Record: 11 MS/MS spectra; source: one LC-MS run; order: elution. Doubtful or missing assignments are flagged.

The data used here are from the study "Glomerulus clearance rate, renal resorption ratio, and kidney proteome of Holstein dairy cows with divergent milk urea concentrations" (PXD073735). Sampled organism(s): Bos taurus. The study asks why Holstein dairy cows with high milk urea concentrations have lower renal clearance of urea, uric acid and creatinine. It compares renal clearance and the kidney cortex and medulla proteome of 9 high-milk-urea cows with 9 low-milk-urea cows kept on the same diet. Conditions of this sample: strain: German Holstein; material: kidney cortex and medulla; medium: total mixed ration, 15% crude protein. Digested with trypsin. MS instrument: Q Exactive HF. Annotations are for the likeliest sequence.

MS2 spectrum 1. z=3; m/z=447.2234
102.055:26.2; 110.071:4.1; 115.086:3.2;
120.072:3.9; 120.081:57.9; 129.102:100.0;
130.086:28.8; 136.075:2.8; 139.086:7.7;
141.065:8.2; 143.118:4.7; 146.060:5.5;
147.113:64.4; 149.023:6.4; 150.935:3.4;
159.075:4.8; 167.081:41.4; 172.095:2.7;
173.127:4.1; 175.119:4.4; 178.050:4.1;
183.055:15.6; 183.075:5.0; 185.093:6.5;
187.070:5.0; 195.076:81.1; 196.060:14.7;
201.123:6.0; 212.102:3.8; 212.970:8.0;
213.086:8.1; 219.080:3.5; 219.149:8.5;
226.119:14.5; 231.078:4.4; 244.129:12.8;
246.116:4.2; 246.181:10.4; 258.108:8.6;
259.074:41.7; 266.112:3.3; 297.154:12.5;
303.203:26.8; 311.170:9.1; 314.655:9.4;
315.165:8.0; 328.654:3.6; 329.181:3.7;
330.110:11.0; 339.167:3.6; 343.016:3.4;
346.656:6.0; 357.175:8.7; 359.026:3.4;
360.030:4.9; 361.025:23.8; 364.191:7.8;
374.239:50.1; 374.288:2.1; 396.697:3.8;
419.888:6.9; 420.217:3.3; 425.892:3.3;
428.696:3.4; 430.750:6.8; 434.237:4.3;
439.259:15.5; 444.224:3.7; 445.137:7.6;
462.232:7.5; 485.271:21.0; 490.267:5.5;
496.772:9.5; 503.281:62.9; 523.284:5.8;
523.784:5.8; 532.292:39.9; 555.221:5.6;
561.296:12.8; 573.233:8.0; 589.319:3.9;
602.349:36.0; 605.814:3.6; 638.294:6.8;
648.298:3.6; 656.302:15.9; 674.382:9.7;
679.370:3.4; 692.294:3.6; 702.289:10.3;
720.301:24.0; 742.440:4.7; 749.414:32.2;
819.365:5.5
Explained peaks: y1 +K at 147.113, y2 +V at 246.181, y3 +G at 303.203, y4 +A at 374.239, y5 +E at 503.281, y6 +V at 602.349, y7 +F at 749.414, y8(2+) +K at 439.259, y9(2+) +D at 496.772, y10(2+) +A at 532.292, y11(2+) +M[Oxidation] at 605.814, y1-H2O at 129.102, y1-NH3 at 130.086, y5-H2O at 485.271, y8-NH3(2+) at 430.750, y10-H2O(2+) at 523.284, y10-NH3(2+) at 523.784, b2-CH4SO at 213.086, b2-H2O at 259.074, b3-H2O at 330.110, b4-H2O at 445.137, b5-H2O at 573.233, b6-H2O at 720.301, b7-H2O at 819.365, a1 at 102.055, p-CH4SO(3+) at 425.892, internal AD-CO at 159.075, internal AD at 187.070, internal M[Oxidation]A at 219.080, internal DK at 244.129, internal EAG at 258.108, internal ADK at 315.165, internal VEAG at 357.175, internal ADKF at 462.232, internal DKFV at 490.267, imm F at 120.081
Putative peptide: EM[Oxidation]ADKFVEAGVK
Certainty: 99%
Error: -0.4 ppm; Cleavages seen: 11 of 11; Species: Bos taurus; Neutral mass: 1338.648 Da; Residues the ladder does not order: none

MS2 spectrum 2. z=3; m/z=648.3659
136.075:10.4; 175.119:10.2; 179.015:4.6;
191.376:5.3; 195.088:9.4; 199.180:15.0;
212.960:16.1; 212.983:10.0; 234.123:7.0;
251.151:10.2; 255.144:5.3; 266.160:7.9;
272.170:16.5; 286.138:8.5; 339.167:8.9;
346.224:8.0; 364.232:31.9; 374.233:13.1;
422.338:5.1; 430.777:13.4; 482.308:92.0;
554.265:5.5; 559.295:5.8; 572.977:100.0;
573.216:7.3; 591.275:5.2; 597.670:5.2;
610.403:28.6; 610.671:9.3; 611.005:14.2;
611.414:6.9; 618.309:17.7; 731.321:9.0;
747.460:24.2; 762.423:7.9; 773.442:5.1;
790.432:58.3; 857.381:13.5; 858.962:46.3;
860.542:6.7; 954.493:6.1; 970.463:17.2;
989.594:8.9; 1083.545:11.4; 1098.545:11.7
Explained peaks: y1 +R at 175.119, y2 +P at 272.170, y4 +PI at 482.308, y5 +K at 610.403, y6 +H at 747.460, y6(2+) at 374.233, y7 +L at 860.542, y7(2+) at 430.777, y8 +E at 989.594, y13(2+) at 790.432, y14(2+) +H at 858.962, y14(3+) at 572.977, y15(3+) +L at 610.671, b3 +ILH at 364.232, b8 at 954.493, b9 +E at 1083.545, y2-NH3 at 255.144, b3-H2O at 346.224, a2 at 199.180, internal HG at 195.088, internal LH at 251.151, internal HK at 266.160, imm Y at 136.075, y15(3+) isotope at 611.005
Putative peptide: ILHGEQYLELHKPIPR
Certainty: 99%
Error: -1.5 ppm; Cleavages seen: 10 of 15; Neutral mass: 1942.076 Da; Residues the ladder does not order: G4-L8, P13-I14

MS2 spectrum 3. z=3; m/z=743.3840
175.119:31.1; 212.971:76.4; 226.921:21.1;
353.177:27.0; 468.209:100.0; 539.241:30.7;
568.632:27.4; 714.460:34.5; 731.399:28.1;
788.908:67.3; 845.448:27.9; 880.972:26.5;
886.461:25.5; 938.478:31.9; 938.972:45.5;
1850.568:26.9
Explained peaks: y1 +R at 175.119, y6 at 714.460, y12(2+) at 731.399, y13(2+) +D at 788.908, y14(2+) +I at 845.448, y15(2+) +A at 880.972, y16(2+) +D at 938.478, b3 +[Gln->pyro-Glu]-QIQ at 353.177, b4 +D at 468.209, b5 +A at 539.241, y16(2+) isotope at 938.972
Putative peptide: [Gln->pyro-Glu]-QIQDAIDM[Oxidation]EKSQQALVQKR
Certainty: 90%
Error: +1.6 ppm; Cleavages seen: 7 of 18; Neutral mass: 2227.130 Da; Residues the ladder does not order: Q1-Q3, M8-Q13, A14-K18

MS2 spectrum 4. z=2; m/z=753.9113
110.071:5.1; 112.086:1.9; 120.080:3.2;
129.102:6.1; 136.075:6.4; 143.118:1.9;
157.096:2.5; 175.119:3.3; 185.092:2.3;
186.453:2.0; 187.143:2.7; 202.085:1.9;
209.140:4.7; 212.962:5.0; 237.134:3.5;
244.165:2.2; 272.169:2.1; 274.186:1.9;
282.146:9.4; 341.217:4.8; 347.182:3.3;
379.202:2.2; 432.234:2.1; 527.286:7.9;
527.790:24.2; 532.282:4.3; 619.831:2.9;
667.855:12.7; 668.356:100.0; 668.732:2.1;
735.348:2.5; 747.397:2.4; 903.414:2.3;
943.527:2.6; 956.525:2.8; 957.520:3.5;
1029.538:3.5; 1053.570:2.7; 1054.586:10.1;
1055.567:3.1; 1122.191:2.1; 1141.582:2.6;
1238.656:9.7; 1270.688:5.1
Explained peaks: y1 +R at 175.119, y2 +V at 274.186, y9 at 1029.538, y11 +QL at 1270.688, b2 +HV at 237.134, b3-H2O at 347.182, a2 at 209.140, imm H at 110.071, imm R-NH3 at 112.086, imm F at 120.080
Putative peptide: HVQLSHAFEALVR
Certainty: 90%
Error: -1.5 ppm; Cleavages seen: 4 of 12; Species: Bos taurus; Neutral mass: 1505.808 Da; Residues the ladder does not order: H1-V2, Q3-L4, S5-L11

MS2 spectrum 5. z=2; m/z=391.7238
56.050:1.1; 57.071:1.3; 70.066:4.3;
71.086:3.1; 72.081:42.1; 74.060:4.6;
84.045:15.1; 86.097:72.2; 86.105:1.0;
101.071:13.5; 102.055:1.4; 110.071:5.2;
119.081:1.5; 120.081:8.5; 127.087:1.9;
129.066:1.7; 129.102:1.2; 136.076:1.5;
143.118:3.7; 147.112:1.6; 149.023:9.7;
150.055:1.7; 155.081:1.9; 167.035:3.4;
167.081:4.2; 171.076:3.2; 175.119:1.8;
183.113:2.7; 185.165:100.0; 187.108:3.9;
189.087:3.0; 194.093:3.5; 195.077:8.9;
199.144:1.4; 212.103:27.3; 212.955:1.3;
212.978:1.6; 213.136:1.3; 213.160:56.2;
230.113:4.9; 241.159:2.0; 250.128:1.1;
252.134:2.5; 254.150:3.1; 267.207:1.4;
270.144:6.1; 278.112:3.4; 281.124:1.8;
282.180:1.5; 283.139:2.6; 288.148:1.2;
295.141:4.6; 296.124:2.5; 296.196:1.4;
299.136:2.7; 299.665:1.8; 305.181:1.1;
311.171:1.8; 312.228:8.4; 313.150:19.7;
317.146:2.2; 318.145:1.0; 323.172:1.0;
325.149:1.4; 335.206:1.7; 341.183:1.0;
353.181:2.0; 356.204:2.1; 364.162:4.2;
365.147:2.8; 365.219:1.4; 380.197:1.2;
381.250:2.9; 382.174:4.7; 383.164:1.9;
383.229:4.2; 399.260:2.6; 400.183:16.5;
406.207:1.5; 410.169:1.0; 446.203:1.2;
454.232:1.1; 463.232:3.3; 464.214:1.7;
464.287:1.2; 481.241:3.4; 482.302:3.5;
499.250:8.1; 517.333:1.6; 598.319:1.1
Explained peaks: -
Putative peptide: not identified
Neutral mass: 781.433 Da

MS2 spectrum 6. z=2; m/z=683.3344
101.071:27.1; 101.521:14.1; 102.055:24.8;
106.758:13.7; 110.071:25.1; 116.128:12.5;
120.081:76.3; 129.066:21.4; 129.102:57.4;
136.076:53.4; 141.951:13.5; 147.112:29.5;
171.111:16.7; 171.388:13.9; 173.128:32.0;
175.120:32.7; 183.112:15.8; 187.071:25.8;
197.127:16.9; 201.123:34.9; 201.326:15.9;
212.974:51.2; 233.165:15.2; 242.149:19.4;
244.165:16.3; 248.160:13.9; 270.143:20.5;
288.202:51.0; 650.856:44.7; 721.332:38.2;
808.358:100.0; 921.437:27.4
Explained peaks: -
Putative peptide: unidentified
Neutral mass: 1364.654 Da

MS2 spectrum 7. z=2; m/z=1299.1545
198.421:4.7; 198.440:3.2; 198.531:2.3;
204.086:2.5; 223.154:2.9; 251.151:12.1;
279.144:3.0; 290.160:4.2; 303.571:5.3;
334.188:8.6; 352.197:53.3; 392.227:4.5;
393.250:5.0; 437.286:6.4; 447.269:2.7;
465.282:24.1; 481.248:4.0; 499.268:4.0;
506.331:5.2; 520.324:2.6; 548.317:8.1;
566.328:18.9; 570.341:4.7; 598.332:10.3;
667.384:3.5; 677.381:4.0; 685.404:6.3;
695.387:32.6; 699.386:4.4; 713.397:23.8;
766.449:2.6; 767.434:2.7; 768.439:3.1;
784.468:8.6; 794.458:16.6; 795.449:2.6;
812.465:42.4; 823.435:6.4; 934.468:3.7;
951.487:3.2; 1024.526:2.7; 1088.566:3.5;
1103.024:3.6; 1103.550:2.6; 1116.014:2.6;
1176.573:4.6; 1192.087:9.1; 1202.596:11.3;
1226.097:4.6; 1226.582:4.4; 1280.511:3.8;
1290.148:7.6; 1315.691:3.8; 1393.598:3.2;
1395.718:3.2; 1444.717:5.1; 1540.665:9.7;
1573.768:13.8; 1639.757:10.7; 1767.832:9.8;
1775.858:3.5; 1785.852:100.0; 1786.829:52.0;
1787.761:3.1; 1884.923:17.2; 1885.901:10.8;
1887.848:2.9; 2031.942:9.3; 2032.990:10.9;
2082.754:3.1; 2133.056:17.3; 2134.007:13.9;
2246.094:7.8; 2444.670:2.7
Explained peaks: y3 +FVK at 393.250, y4 +L at 506.331, y7 +GME at 823.435, y8 +Q at 951.487, y9 +H at 1088.566, y11 +GG at 1202.596, y12 +I at 1315.691, y13 +E at 1444.717, y14 +E at 1573.768, y16 +PD at 1785.852, y17 +V at 1884.923, y19 +TF at 2133.056, y20 +L at 2246.094, y21(2+) +H at 1192.087, b3 +TIH at 352.197, b4 +L at 465.282, b5 +T at 566.328, b6 +F at 713.397, b7 +V at 812.465, b9 +PD at 1024.526, b12 +EEI at 1395.718, b20(2+) at 1103.024, b21(2+) +F at 1176.573, b22(2+) +V at 1226.097, y8-NH3 at 934.468, y16-H2O at 1767.832, b3-H2O at 334.188, b4-H2O at 447.269, b5-H2O at 548.317, b6-H2O at 695.387, b7-H2O at 794.458, a4 at 437.286, a6 at 685.404, a7 at 784.468, p-H2O(2+) at 1290.148, internal IH-CO at 223.154, internal IH at 251.151, internal HLTF at 499.268
Putative peptide: TIHLTFVPDEEIGGHQGMELFVK
Certainty: 99%
Error: -2.0 ppm; Cleavages seen: 17 of 22; Species: Bos taurus; Neutral mass: 2596.294 Da; Residues the ladder does not order: T1-I2, P8-D9, G17-E19

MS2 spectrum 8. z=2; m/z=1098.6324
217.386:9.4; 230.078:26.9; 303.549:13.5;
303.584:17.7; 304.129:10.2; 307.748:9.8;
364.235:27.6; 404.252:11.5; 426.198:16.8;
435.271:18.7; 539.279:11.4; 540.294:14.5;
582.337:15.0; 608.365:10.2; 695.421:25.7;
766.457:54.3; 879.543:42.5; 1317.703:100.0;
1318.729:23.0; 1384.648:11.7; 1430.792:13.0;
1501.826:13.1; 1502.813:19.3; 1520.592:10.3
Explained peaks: y4 at 404.252, y12 at 1317.703, y13 +L at 1430.792, y14 +A at 1501.826, b3 +LLH at 364.235, b4 +A at 435.271, b5 +F at 582.337, b6 +L at 695.421, b7 +A at 766.457, b8 +L at 879.543
Putative peptide: LLHAFLALPQYQGLQVAVSK
Certainty: 90%
Error: +1.6 ppm; Cleavages seen: 7 of 19; Species: Bos taurus; Neutral mass: 2195.250 Da; Residues the ladder does not order: L1-H3, P9-V16, A17-K20

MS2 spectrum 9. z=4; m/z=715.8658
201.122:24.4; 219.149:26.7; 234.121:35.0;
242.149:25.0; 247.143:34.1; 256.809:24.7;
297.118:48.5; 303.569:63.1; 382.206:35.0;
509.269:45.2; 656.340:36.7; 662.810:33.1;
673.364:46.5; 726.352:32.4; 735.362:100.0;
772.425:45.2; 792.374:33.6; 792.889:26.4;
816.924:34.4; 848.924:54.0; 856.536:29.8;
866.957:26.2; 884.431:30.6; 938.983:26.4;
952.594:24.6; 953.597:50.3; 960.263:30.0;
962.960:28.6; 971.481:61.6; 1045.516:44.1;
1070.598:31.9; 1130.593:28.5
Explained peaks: y12(2+) at 735.362, y13(2+) +N at 792.374, y14(2+) +L at 848.924, y15(2+) +A at 884.431, y17(2+) +SS at 971.481, b6 at 673.364, b7 +V at 772.425, y12-H2O(2+) at 726.352, y14-CH4SO(2+) at 816.924, y17-NH3(2+) at 962.960, b3-NH3 at 297.118, b5-NH3 at 509.269, b6-NH3 at 656.340, internal VF-CO at 219.149, internal QI at 242.149, internal VF at 247.143
Putative peptide: QGQIVFVFSSALNPWNKEM[Oxidation]GDHLVK
Certainty: 90%
Error: -1.3 ppm; Cleavages seen: 7 of 24; Species: Bos taurus; Neutral mass: 2859.434 Da; Residues the ladder does not order: Q1-F6, P14-K25

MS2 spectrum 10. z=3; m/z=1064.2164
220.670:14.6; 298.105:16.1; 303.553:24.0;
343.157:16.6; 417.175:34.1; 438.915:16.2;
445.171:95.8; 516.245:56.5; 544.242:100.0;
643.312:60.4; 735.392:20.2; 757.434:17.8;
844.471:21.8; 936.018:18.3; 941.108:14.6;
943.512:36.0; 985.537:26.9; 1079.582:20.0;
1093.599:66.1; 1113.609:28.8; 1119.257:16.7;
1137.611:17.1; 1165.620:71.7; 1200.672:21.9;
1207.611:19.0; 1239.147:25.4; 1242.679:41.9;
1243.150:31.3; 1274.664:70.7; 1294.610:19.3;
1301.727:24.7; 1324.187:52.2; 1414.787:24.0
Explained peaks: y7 at 757.434, y8 +S at 844.471, y12 at 1200.672, y13 +T at 1301.727, y14 +I at 1414.787, y18(2+) at 936.018, y21(2+) +PFA at 1093.599, y23(2+) +GS at 1165.620, y24(2+) +M[Oxidation] at 1239.147, y25(2+) +A at 1274.664, y26(2+) +V at 1324.187, b3 +[Gln->pyro-Glu]-QGE at 298.105, b4 +F at 445.171, b5 +V at 544.242, b6 +V at 643.312, a4 at 417.175, a5 at 516.245
Putative peptide: [Gln->pyro-Glu]-QGEFVVAM[Oxidation]GSPFALQNTITSGIVSSAQRPAK
Certainty: 90%
Error: +4.5 ppm; Cleavages seen: 13 of 30; Species: Bos taurus; Neutral mass: 3189.627 Da; Residues the ladder does not order: Q1-E3, G9-S10, P11-A13, L14-T17, S20-V23, S25-K31

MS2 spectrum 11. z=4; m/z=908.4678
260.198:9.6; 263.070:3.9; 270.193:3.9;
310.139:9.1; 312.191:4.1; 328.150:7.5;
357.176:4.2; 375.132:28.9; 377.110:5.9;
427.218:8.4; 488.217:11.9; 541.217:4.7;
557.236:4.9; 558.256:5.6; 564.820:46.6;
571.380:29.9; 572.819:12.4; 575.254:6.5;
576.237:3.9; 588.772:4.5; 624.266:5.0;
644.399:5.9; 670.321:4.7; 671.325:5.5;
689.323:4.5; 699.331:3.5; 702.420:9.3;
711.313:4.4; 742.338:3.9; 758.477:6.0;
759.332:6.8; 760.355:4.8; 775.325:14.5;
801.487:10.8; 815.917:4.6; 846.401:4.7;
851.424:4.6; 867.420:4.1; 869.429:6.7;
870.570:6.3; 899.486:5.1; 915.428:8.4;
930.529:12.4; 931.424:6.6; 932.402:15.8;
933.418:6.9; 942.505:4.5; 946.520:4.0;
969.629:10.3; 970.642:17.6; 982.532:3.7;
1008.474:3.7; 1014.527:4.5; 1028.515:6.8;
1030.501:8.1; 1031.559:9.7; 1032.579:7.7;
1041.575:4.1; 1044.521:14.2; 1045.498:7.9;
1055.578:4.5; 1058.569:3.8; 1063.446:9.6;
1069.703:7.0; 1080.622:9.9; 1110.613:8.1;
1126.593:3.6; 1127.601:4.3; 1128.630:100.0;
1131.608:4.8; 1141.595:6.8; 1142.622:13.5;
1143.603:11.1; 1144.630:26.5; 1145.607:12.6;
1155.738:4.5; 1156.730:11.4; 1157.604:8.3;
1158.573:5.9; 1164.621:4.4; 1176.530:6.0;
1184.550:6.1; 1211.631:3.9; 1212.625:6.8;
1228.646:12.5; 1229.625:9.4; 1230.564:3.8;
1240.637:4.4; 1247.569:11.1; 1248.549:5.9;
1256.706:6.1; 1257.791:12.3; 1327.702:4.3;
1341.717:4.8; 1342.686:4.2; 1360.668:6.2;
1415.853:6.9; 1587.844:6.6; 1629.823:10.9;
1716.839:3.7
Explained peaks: y2 +IK at 260.198, y5 +PTI at 571.380, y6 +M at 702.420, y7 +V at 801.487, y8 +E at 930.529, y10 +PT at 1128.630, y10(2+) at 564.820, b3 +MDQ at 375.132, b4 +L at 488.217, b5 +S at 575.254, b8 +LED at 932.402, b9 +M at 1063.446, b10 +L at 1176.530, b11 +A at 1247.569, b12 +I at 1360.668, b14 +LR at 1629.823, b18(2+) at 1014.527, y10-H2O at 1110.613, y20-NH3(2+) at 1127.601, y24-NH3(2+) at 1341.717, b5-H2O at 557.236, b6-H2O at 670.321, internal PTE-H2O at 310.139, internal PTI at 312.191, internal PTE at 328.150, internal DQL at 357.176, internal NM[Oxidation]D at 377.110, internal VPTE at 427.218, internal PTEVM at 558.256
Putative peptide: MDQLSLEDMLAILRPSLTNM[Oxidation]DVPTEVMPTIIK
Certainty: 99%
Error: -0.2 ppm; Cleavages seen: 16 of 31; Species: Bos taurus; Neutral mass: 3629.842 Da; Residues the ladder does not order: M1-Q3, L6-D8, L13-R14, P15-T18, N19-V22, P23-T24, P28-I30, I31-K32
Likely co-fragmented peptide: EVGDGTTSVVIIAAELLK (2+, m/z 908.01): y6 at 644.399, y8 at 870.570, y9 at 969.629, y11 at 1155.738